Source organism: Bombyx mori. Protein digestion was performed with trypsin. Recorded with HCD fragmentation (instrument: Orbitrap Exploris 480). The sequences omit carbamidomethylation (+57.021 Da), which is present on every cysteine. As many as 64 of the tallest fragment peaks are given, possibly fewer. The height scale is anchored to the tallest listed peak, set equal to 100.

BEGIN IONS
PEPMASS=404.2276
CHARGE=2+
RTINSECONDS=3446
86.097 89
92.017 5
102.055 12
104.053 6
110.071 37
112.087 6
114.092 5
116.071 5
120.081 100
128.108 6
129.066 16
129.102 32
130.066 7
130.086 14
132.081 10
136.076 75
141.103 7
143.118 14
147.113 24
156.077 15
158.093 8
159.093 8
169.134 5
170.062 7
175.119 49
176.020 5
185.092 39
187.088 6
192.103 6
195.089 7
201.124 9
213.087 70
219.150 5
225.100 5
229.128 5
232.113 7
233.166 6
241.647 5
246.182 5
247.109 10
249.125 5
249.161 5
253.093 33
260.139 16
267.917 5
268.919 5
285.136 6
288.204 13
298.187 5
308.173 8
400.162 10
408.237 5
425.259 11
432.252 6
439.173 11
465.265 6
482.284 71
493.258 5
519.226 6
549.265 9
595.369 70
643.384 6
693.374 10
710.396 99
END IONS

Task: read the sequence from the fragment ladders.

Taking the precursor at m/z 404.2276 with its charge of 2+, we get a neutral mass of 806.441 Da.

y ladder, read from the C-terminal end, beginning with water plus a proton (19.018):
y1 175.119: +156.101 = R
y2 288.204: +113.085 = L/I
y3 425.259: +137.055 = H
y4 482.284: +57.025 = G
y5 595.369: +113.085 = L/I
y6 710.396: +115.027 = D
Between the last y ion and the whole peptide (MH+): 97.05 = P

The peptide PDIGHIR is the match, with a theoretical mass of 806.440 Da. The steps do not tell L from I, so the letters chosen there are not shown by the ladders.

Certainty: 99%
Explained peaks: [(86.097, "imm L/I"), (110.071, "imm H"), (112.087, "imm R-NH3"), (158.093, "y1-NH3"), (175.119, "y1"), (185.092, "a2"), (195.089, "int GH"), (213.087, "b2"), (241.647, "y4++"), (288.204, "y2"), (298.187, "y5++"), (308.173, "int IGH"), (408.237, "y3-NH3"), (425.259, "y3"), (482.284, "y4"), (595.369, "y5"), (693.374, "y6-NH3"), (710.396, "y6")]